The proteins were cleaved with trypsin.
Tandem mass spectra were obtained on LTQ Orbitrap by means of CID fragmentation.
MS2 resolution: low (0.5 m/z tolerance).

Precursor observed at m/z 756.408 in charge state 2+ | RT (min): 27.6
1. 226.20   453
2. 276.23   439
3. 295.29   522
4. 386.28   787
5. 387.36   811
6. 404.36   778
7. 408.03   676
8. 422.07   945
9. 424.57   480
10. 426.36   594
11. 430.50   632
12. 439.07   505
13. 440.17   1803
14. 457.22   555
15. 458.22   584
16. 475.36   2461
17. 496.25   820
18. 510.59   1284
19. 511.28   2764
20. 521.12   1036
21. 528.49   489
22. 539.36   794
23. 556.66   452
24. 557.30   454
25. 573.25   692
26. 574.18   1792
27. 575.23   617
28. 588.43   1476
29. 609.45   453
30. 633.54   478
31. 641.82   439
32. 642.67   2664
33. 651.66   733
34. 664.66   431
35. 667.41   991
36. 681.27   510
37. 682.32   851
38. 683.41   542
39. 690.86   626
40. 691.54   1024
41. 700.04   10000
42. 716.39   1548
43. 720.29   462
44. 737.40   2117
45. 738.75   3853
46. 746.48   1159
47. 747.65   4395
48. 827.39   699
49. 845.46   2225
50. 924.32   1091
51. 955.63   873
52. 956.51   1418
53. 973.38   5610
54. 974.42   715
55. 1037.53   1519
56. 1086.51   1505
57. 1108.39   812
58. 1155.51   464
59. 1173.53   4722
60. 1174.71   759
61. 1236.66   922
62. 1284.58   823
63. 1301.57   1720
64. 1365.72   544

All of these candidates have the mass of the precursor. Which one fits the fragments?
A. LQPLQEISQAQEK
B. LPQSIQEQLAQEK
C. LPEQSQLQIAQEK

B, peptide LPQSIQEQLAQEK. The counts of b and y ions that match are 9 for A, 20 for B and 14 for C.

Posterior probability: 0.99
Fragment ions: 276.23 is y2 | 386.28 is y3-H2O | 404.36 is y3 | 408.03 is b4-H2O | 426.36 is b4 | 457.22 is y4-H2O | 458.22 is y4-NH3 | 475.36 is y4 | 511.28 is a5 | 521.12 is b5-H2O | 539.36 is b5 | 588.43 is y5 | 667.41 is b6 | 700.04 is y12^2 | 716.39 is y6 | 747.65 is p-H2O^2 | 827.39 is y7-H2O | 845.46 is y7 | 924.32 is b8 | 956.51 is y8-NH3 | 973.38 is y8 | 974.42 is y8 M+1 | 1037.53 is b9 | 1086.51 is y9 | 1108.39 is b10 | 1155.51 is y10-H2O | 1173.53 is y10 | 1174.71 is y10 M+1 | 1236.66 is b11 | 1284.58 is y11-NH3 | 1301.57 is y11 | 1365.72 is b12